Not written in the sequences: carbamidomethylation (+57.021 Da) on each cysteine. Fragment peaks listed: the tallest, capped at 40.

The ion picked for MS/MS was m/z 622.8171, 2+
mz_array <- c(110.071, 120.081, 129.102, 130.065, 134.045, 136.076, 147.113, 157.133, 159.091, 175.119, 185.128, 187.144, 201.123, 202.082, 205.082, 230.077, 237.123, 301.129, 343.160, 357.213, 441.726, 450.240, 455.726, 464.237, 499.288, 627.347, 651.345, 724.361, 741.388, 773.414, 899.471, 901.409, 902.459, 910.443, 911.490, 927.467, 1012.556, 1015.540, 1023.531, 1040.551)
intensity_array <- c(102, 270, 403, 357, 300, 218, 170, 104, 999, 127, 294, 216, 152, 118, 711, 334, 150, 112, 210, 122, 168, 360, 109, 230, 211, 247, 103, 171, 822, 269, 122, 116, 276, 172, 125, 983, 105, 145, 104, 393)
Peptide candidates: {"KIDAAQNWLAD": "confident"}
PTMs: none; Precursor mass error: -0.0 ppm; Cleavages seen: 7 of 10; Protein match: Vinculin (VCL, P18206); Position in protein: 387-397; Taxon: Homo sapiens; Cleavage: one end was not made by the enzyme; Residues the ladder does not order: K1-D3
Interpreted peaks: 134.045 [y1], 205.082 [y2], 357.213 [b3], 499.288 [b5], 627.347 [b6], 741.388 [b7], 927.467 [b8], 464.237 [b8++], 1040.551 [b9], 724.361 [b7-NH3], 910.443 [b8-NH3], 455.726 [b8-NH3++], 1023.531 [b9-NH3], 899.471 [a8], 1012.556 [a9], 157.133 [internal-LA-CO], 185.128 [internal-LA], 301.129 [internal-NW], 159.091 [Imm-W]

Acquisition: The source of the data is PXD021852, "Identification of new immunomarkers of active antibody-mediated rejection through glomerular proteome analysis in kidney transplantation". Sample from Homo sapiens. Sample details: material: laser-microdissected glomeruli from FFPE kidney allograft biopsy. The peptides come from proteins digested with trypsin. The peptides were measured on Orbitrap Fusion Lumos.